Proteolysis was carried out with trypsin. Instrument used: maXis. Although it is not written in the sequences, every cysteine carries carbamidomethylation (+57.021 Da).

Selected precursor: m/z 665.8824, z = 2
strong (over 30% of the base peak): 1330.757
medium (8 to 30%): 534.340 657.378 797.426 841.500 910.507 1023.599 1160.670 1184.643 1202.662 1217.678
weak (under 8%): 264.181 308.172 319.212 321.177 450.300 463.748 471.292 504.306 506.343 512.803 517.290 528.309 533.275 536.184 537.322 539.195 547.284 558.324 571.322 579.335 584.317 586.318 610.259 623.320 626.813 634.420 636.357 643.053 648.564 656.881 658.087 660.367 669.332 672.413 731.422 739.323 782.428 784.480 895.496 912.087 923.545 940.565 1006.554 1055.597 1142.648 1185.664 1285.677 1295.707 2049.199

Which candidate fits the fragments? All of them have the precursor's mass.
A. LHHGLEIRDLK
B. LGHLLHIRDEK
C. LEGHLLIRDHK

Answer: B
Matches among the b and y ions: 3 for A, 13 for B and 2 for C.

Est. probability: 99%
Fragment matches:
* 547.28 = y4
* 660.37 = y5
* 797.43 = y6
* 910.51 = y7
* 1023.60 = y8
* 1160.67 = y9
* 1217.68 = y10
* 308.17 = b3
* 534.34 = b5
* 784.48 = b7
* 1055.60 = b9
* 528.31 = b9^2
* 1184.64 = b10
* 1006.55 = y8-NH3
* 1142.65 = y9-H2O
* 923.55 = b8-NH3
* 584.32 = b10-NH3^2
* 506.34 = a5
* 656.88 = prec-H2O^2
* 657.38 = prec-NH3^2
* 1330.76 = prec